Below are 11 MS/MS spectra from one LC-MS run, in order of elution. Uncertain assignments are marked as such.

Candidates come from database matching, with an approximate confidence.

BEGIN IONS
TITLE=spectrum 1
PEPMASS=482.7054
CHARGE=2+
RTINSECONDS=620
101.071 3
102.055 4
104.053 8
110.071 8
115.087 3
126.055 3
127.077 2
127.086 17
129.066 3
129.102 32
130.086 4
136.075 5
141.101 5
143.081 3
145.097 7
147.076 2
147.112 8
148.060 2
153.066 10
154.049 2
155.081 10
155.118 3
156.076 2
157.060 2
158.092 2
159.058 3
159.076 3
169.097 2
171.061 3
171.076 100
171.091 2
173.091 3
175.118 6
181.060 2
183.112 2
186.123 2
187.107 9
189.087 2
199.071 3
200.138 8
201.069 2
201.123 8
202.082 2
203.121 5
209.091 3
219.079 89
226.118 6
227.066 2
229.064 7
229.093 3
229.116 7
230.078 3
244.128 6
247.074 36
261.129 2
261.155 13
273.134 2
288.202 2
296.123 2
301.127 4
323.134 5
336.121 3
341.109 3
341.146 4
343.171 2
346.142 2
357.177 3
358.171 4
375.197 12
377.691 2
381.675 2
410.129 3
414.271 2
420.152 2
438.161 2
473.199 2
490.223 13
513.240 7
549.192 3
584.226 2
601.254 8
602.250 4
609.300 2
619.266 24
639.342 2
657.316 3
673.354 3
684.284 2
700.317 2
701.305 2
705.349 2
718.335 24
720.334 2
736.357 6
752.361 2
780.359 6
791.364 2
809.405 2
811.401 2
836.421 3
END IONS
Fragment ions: nothing assigned
Assignment: no peptide assigned

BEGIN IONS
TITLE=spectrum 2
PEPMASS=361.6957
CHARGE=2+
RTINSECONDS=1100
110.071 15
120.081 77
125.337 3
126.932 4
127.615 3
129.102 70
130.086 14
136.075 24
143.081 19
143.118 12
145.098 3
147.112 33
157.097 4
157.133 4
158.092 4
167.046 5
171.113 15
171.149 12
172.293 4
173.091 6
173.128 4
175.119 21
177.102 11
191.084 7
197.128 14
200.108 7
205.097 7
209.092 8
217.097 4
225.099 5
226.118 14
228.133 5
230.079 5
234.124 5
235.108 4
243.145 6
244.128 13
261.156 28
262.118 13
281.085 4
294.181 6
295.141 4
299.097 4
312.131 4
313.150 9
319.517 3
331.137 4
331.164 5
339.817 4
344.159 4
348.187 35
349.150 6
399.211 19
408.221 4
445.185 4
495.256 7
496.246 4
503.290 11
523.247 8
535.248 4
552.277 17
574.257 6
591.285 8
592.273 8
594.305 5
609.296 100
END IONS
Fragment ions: 147.11 (y(1)); 294.18 (y(2)); 408.22 (y(3)); 495.26 (y(4)); 552.28 (y(5)); 171.11 (b(2)); 228.13 (b(3)); 129.10 (y(1)-H2O); 130.09 (y(1)-NH3); 535.25 (y(5)-NH3); 143.12 (a(2)); 349.15 (internal-SNF); 120.08 (imm(F))
Assignment: GIGSNFK, 0.60; IGGSNFK, 0.20

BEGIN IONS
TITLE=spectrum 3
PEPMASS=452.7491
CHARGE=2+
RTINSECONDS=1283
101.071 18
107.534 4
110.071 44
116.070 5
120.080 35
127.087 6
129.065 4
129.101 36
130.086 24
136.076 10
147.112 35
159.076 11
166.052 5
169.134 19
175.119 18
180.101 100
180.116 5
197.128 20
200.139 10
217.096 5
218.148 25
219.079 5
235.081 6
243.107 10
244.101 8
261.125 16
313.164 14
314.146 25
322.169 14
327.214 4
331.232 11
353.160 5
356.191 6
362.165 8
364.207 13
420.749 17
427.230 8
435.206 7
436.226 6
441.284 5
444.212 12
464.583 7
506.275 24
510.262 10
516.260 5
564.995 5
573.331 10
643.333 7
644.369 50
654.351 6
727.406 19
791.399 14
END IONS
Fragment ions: 147.11 (y(1)); 218.15 (y(2)); 331.23 (y(3)); 573.33 (y(5)); 644.37 (y(6)); 791.40 (y(7)); 261.13 (b(2)); 129.10 (y(1)-H2O); 130.09 (y(1)-NH3); 200.14 (y(2)-H2O); 727.41 (y(7)-CH4SO); 197.13 (b(2)-CH4SO); 510.26 (b(5)-CH4SO); 420.75 (precursor-CH4SO(2+)); 314.15 (internal-ANQ); 356.19 (internal-NQL); 427.23 (internal-ANQL); 101.07 (imm(Q))
Assignment: LM(ox)ANQLAK, 0.95
Precursor mass error: -1.3 ppm
Bonds covered: 6 of 7
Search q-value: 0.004
Stretches of unproven order: N4-Q5

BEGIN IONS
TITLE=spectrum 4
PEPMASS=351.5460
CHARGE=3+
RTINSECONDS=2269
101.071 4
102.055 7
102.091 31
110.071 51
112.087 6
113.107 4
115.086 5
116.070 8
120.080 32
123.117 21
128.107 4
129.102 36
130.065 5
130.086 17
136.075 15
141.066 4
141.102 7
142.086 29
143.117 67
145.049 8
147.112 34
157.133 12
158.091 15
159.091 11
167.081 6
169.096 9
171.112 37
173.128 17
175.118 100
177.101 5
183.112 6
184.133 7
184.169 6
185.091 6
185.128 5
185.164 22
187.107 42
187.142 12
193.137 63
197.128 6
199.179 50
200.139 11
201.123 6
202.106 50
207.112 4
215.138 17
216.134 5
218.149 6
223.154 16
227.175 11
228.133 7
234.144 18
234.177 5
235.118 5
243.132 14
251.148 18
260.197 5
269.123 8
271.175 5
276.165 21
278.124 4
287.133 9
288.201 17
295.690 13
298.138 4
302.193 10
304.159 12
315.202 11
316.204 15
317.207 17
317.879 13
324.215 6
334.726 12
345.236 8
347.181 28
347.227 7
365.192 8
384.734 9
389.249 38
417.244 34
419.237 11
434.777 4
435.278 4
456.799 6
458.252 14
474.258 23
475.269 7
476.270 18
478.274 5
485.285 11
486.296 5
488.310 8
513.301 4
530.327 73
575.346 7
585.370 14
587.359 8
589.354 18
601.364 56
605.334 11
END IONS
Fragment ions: nothing assigned
Assignment: unidentified

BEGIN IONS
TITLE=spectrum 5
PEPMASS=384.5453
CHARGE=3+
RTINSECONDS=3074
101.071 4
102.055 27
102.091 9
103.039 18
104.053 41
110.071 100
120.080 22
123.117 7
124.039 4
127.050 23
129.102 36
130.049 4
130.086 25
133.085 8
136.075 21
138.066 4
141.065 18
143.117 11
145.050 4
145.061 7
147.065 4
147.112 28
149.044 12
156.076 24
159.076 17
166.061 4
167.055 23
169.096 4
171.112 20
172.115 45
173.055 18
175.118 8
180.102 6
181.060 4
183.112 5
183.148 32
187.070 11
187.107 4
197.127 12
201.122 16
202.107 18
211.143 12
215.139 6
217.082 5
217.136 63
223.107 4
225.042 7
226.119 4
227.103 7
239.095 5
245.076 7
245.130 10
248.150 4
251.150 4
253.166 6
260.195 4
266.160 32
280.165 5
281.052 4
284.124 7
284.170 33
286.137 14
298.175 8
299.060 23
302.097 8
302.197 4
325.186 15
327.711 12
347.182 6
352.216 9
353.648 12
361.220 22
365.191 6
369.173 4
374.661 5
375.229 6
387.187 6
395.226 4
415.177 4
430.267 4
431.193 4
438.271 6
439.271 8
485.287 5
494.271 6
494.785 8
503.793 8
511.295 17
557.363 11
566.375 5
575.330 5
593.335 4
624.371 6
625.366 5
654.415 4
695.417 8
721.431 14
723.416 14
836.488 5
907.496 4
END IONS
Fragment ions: 147.11 (y(1)); 284.17 (y(2)); 511.30 (y(4)); 721.43 (y(6)); 361.22 (y(6)(2+)); 431.19 (b(4)); 129.10 (y(1)-H2O); 130.09 (y(1)-NH3); 266.16 (y(2)-H2O); 494.27 (y(4)-NH3); 226.12 (internal-GAP); 325.19 (internal-PIN); 365.19 (internal-NIH); 438.27 (internal-PINI); 575.33 (internal-PINIH); 104.05 (imm(M)); 110.07 (imm(H))
Assignment: (ac)-M(ox)IGAPINIHK, 0.70

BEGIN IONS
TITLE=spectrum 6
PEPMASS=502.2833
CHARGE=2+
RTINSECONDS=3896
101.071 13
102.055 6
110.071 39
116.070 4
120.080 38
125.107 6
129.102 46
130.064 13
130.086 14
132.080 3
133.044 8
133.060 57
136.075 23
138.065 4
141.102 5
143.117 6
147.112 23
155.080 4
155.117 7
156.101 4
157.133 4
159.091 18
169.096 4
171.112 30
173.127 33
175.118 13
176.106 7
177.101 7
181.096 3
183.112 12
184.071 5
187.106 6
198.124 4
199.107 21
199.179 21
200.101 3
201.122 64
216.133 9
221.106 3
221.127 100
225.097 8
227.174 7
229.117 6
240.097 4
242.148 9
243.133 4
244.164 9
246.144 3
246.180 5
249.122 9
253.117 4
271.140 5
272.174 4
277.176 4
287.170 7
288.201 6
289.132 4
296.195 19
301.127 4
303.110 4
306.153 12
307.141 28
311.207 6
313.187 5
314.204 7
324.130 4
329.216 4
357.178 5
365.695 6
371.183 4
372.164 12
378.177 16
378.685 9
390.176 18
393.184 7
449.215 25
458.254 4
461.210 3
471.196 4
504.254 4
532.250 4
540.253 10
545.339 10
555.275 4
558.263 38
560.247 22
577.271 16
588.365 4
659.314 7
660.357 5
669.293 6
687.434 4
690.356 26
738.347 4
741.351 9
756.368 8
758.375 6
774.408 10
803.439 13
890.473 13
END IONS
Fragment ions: nothing assigned
Assignment: not identified

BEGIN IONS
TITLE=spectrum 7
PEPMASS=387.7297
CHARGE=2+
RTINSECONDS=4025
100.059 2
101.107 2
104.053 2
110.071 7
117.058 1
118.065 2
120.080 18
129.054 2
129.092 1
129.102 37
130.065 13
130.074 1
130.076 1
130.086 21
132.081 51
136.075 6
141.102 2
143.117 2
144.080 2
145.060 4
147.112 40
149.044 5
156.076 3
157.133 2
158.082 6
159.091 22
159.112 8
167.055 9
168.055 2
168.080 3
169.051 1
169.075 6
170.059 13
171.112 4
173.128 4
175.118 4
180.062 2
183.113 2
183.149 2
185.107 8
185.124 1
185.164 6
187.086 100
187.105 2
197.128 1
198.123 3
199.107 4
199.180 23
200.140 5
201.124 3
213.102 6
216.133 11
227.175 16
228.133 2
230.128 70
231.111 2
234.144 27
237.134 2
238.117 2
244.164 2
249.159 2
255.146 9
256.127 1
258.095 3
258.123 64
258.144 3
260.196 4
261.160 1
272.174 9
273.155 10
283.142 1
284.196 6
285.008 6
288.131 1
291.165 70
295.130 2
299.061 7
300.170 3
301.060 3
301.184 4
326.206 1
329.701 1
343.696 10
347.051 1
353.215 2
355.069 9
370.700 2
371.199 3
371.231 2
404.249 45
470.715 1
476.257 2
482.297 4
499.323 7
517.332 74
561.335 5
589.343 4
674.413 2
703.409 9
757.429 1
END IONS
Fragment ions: 147.11 (y(1)); 234.14 (y(2)); 404.25 (y(4)); 517.33 (y(5)); 703.41 (y(6)); 258.12 (b(2)); 129.10 (y(1)-H2O); 130.09 (y(1)-NH3); 216.13 (y(2)-H2O); 499.32 (y(5)-H2O); 343.70 (y(6)-NH3(2+)); 230.13 (a(2)); 258.14 (internal-GLS); 284.20 (internal-IGL); 101.11 (imm(K)); 159.09 (imm(W))
Assignment: AWIGLSK, 0.80

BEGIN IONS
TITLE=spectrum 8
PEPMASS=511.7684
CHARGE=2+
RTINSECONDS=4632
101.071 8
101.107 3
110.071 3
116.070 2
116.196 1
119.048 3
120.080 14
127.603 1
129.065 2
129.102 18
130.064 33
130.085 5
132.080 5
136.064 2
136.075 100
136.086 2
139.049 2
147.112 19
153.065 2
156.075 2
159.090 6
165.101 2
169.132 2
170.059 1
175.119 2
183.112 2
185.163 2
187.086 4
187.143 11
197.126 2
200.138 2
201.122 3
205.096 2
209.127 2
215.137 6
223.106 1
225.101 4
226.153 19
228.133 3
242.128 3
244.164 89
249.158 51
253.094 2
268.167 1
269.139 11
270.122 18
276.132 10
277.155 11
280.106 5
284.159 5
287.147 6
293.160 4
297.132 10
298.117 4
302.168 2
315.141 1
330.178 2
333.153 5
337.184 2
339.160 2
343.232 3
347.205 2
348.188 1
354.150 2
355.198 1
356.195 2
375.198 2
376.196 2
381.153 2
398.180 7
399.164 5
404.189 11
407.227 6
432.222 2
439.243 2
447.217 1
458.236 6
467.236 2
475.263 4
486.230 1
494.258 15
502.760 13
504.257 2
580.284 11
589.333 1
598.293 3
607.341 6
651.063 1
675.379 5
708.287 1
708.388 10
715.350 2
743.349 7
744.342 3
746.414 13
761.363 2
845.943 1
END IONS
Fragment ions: 147.11 (y(1)); 244.16 (y(2)); 407.23 (y(3)); 494.26 (y(4)); 607.34 (y(5)); 708.39 (y(6)); 315.14 (b(2)); 129.10 (y(1)-H2O); 130.09 (y(1)-NH3); 226.15 (y(2)-H2O); 589.33 (y(5)-H2O); 297.13 (b(2)-H2O); 298.12 (b(2)-NH3); 398.18 (b(3)-H2O); 399.16 (b(3)-NH3); 598.29 (b(5)-H2O); 761.36 (b(6)-H2O); 101.07 (a(1)); 287.15 (a(2)); 502.76 (precursor-H2O(2+)); 183.11 (internal-LS-H2O); 187.14 (internal-TL-CO); 197.13 (internal-TL-H2O); 201.12 (internal-LS); 215.14 (internal-TL); 284.16 (internal-TLS-H2O); 302.17 (internal-TLS); 101.11 (imm(K)); 136.08 (imm(Y)); 159.09 (imm(W))
Assignment: QWTLSYPK, 0.95
Precursor mass error: -1.0 ppm
Bonds covered: 6 of 7
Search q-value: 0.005
Stretches of unproven order: Q1-W2

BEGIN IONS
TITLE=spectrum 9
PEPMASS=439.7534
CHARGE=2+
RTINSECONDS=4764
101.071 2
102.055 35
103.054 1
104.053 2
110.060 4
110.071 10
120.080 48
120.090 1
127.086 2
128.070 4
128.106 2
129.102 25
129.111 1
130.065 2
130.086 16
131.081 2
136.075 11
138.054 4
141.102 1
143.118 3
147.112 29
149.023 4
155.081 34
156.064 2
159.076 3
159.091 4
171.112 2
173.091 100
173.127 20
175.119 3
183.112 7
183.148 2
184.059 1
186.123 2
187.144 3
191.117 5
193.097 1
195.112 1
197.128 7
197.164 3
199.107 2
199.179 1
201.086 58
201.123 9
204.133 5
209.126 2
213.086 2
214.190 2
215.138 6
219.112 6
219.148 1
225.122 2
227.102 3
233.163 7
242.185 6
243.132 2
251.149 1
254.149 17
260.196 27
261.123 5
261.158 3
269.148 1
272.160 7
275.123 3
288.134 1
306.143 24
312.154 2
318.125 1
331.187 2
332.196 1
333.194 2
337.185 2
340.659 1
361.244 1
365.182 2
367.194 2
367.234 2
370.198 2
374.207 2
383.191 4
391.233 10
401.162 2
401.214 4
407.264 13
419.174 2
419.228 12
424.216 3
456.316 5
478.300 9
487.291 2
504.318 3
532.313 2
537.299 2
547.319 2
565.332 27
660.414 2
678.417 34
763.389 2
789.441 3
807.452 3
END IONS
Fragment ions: 147.11 (y(1)); 260.20 (y(2)); 407.26 (y(3)); 478.30 (y(4)); 565.33 (y(5)); 678.42 (y(6)); 807.45 (y(7)); 201.09 (b(2)); 129.10 (y(1)-H2O); 130.09 (y(1)-NH3); 242.19 (y(2)-H2O); 547.32 (y(5)-H2O); 789.44 (y(7)-H2O); 383.19 (b(4)-H2O); 173.09 (a(2)); 131.08 (internal-SA-CO); 159.08 (internal-SA); 173.13 (internal-LS-CO); 183.11 (internal-LS-H2O); 191.12 (internal-AF-CO); 201.12 (internal-LS); 215.14 (internal-EL-CO); 219.11 (internal-AF); 225.12 (internal-EL-H2O); 233.16 (internal-FL-CO); 243.13 (internal-EL); 254.15 (internal-LSA-H2O); 261.16 (internal-FL); 272.16 (internal-LSA); 288.13 (internal-SAF-H2O); 306.14 (internal-SAF); 332.20 (internal-AFL); 419.23 (internal-LSAF); 102.06 (imm(E)); 120.08 (imm(F))
Assignment: AELSAFLK, 0.99
Precursor mass error: +1.5 ppm
Bonds covered: 7 of 7
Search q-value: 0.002
Stretches of unproven order: none

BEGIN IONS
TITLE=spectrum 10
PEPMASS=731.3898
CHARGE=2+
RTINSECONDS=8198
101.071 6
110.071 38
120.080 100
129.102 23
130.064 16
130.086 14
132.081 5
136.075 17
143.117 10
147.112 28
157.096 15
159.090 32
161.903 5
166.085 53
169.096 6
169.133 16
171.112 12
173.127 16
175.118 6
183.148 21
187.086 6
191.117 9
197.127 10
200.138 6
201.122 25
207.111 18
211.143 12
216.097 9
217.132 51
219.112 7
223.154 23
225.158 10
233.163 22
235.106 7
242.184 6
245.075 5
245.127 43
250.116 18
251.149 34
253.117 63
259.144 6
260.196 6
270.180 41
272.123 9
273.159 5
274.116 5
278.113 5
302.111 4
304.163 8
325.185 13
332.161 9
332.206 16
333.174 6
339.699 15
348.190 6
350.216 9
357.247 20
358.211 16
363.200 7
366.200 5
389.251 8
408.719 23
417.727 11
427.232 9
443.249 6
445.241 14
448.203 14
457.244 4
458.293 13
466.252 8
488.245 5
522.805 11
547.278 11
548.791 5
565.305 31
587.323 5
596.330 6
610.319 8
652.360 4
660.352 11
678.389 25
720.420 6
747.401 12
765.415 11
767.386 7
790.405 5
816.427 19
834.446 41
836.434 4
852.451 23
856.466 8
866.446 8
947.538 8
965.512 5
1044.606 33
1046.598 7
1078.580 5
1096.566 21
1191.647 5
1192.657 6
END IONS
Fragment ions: nothing assigned
Assignment: no reliable match

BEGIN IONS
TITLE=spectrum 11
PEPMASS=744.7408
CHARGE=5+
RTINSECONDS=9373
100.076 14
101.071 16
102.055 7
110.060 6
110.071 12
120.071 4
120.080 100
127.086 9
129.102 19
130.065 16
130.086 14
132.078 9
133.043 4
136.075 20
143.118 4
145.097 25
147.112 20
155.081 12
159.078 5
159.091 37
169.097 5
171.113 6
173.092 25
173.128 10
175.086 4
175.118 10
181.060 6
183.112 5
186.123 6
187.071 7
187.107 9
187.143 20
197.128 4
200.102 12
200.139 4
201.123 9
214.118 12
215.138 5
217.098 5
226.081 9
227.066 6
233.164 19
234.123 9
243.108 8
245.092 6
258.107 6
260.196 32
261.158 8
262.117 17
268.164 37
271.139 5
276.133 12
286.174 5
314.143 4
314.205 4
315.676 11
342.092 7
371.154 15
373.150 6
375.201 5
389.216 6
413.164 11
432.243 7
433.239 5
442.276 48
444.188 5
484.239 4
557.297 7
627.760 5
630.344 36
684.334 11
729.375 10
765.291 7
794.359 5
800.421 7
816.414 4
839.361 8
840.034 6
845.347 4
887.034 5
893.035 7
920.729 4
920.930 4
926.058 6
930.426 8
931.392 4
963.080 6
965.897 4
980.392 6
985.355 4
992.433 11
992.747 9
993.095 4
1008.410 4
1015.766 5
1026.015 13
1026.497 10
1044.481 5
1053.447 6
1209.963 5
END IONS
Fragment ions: nothing assigned
Assignment: unassigned

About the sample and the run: Enzyme used for proteolysis: trypsin. Fragmentation was carried out by HCD, with Q Exactive as the instrument.